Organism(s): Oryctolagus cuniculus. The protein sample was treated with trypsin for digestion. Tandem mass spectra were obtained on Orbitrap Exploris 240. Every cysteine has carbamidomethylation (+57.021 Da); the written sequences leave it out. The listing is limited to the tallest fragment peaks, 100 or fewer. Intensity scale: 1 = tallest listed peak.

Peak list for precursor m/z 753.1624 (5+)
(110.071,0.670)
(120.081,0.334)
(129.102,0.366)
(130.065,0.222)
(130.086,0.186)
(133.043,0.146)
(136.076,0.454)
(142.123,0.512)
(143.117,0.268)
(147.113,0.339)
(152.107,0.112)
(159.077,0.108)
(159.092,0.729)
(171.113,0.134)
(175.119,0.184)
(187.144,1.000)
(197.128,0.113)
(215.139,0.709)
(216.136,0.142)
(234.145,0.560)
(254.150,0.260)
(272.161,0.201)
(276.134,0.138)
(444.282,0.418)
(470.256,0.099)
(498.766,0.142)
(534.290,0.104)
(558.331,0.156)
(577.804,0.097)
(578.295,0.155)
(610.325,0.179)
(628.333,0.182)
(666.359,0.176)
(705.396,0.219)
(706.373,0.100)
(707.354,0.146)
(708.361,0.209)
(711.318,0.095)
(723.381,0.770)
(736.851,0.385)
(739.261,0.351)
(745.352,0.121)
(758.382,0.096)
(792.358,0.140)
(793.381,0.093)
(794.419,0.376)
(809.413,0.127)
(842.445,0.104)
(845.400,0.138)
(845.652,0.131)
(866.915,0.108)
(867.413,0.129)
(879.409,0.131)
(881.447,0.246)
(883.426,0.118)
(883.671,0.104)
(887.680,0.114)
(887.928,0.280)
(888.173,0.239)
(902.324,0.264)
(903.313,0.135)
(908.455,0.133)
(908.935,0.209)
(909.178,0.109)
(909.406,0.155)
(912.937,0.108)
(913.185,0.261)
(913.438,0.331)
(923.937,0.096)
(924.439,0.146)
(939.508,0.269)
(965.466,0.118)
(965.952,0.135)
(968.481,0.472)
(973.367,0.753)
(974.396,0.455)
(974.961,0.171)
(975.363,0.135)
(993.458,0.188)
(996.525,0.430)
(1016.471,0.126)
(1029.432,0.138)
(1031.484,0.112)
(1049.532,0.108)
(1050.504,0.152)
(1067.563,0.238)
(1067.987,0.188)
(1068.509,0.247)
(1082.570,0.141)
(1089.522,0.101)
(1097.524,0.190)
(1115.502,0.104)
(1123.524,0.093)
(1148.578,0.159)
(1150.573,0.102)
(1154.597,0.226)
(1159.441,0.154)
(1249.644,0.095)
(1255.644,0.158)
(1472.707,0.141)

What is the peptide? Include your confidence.
ITGLTEGLHGFHVHQFGDNTQGCTSAGPHFNPLSK
ID confidence: 99%
Alternatives: none found

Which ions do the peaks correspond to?
y1 147.11, y2 234.15, y4 444.28, y5 558.33, y6 705.40, y7 842.45, y8 939.51, y8²⁺ 470.26, y9 996.53, y9²⁺ 498.77, y10 1067.56, y10²⁺ 534.29, y11 1154.60, y11²⁺ 577.80, y12 1255.64, y12²⁺ 628.33, y14 1472.71, y14²⁺ 736.85, y18²⁺ 965.95, y20²⁺ 1067.99, y24³⁺ 879.41, b2 215.14, b3 272.16, y1-H2O 129.10, y1-NH3 130.09, y2-H2O 216.14, b2-H2O 197.13, b3-H2O 254.15, b18-NH3²⁺ 965.47, a2 187.14, PHFNPL internal 706.37, imm H 110.07, imm F 120.08, imm C(cam) 133.04

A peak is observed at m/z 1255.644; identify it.
That peak, m/z 1255.644, is y12: the last 12 residues (TSAGPHFNPLSK), charge 1+.

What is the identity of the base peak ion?
The ion a2 accounts for m/z 187.144: the first 2 residues (IT), charge 1+, minus CO.

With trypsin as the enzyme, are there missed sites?
Missed sites: 0.